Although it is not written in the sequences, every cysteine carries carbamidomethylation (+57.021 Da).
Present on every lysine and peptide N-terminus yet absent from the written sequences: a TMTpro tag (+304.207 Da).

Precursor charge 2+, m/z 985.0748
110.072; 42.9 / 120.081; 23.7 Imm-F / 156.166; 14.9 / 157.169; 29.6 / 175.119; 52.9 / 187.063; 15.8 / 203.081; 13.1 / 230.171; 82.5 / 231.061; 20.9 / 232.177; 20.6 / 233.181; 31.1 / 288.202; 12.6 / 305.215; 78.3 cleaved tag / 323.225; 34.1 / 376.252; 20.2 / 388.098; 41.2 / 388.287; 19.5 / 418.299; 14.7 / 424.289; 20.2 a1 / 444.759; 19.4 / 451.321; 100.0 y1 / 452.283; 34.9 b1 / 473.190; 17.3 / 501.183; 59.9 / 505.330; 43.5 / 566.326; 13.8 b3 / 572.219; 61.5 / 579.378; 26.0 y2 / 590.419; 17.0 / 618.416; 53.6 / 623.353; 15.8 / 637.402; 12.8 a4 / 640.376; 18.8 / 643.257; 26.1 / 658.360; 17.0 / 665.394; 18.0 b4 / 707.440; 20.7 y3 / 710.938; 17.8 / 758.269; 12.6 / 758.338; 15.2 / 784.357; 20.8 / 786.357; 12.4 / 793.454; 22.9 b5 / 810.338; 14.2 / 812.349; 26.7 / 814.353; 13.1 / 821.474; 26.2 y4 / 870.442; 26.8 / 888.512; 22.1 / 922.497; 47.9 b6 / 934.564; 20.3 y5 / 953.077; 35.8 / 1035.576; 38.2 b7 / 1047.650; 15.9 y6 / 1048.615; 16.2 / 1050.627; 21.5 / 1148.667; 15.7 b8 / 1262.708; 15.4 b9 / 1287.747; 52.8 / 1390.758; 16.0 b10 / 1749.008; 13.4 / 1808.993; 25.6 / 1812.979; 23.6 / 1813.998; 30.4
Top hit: FGGVQELLNQQK
Confidence: secure, 99%
Modified residues: only the fixed ones; Chemical formula: C76[13C]14H147N19[15N]4O25; Theoretical neutral mass: 1968.1290 Da; Precursor mass error: +3.1 ppm; Share of listed intensity explained: 32%; Bonds covered: 10 of 11; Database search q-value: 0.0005; Protein match: ADP-ribose glycohydrolase OARD1 (OARD1, Q9Y530); Protein's organism: Homo sapiens; Measured neutral mass: 1968.135 Da

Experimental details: Enzyme used for proteolysis: trypsin. For these spectra the fragmentation method was HCD.